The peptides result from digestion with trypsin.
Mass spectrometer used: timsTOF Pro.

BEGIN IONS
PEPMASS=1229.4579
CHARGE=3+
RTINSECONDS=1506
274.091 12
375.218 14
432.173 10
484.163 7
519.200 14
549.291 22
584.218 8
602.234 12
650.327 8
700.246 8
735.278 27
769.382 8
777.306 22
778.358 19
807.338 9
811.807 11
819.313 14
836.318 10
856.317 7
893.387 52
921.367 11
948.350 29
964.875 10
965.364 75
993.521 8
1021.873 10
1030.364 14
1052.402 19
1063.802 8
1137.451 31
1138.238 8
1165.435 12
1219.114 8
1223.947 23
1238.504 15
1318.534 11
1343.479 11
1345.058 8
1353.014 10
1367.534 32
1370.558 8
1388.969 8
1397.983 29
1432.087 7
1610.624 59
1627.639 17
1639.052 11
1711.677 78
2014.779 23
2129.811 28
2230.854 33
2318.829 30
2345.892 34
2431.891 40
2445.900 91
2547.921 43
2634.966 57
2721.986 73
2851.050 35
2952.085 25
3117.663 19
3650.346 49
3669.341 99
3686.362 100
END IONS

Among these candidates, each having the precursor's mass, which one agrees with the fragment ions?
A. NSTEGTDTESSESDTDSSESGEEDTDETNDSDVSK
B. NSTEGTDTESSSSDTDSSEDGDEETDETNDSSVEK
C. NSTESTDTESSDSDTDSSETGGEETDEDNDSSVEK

NSTESTDTESSDSDTDSSETGGEETDEDNDSSVEK, listed as C. Matched b and y fragment ions: 1 for A, 4 for B and 25 for C.

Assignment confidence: confident
Peak labels:
- 3686.362: parent
- 1711.677: y16
- 965.364: b9
- 2721.986: y26
- 1610.624: y15
- 2634.966: y25
- 893.387: y8
- 2547.921: y24
- 2851.050: y27
- 2345.892: y22
- 2230.854: y21
- 1367.534: y12
- 1137.451: y10
- 948.350: b9-NH3
- 2129.811: y20
- 735.278: b7
- 2952.085: y28
- 2014.779: y19
- 549.291: y5
- 777.306: y14²⁺
- 1052.402: b10
- 778.358: y7
- 1238.504: y11
- 375.218: y3
- 519.200: b5
- 819.313: b8-NH3
- 602.234: b6-H2O
- 432.173: b4
- 1353.014: y26-NH3²⁺
- 836.318: b8